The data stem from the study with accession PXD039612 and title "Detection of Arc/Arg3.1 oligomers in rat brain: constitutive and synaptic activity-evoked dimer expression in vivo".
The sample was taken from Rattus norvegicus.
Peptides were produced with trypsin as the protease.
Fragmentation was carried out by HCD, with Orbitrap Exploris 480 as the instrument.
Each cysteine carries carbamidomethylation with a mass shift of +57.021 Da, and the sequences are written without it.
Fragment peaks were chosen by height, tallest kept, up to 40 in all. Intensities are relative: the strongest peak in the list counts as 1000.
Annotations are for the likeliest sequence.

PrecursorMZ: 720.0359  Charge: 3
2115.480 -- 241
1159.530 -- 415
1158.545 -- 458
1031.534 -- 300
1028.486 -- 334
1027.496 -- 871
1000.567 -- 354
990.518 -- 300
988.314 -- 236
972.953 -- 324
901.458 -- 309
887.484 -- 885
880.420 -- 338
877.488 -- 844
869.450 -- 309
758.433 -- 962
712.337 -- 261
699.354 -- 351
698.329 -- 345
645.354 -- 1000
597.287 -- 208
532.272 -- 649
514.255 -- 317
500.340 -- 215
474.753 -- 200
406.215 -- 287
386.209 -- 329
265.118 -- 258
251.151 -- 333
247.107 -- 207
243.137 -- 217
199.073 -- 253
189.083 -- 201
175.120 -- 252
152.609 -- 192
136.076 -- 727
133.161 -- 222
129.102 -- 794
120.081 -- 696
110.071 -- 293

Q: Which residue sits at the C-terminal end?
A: That is lysine (K).

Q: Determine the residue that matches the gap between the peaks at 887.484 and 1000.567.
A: gap=113.083; residue=leucine or isoleucine (L/I); residue mass=113.084

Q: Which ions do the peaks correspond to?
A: y4 = 532.272 | y5 +L = 645.354 | y6 +I = 758.433 | y7 +E = 887.484 | y8 +L = 1000.567 | b2 +LH = 251.151 | b5 +SVC = 597.287 | b6 +T = 698.329 | b7^2 +L = 406.215 | b9 +SE = 1027.496 | b9^2 = 514.255 | b10 +M = 1158.545 | y1-18 = 129.102 | y3-17 = 386.209 | b8-18 = 880.420 | imm(H) = 110.071

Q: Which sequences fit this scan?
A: LHSVCTLSEMLEILEQQK, 99%

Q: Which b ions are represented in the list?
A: b2, b5, b6, b7, b9 and b10.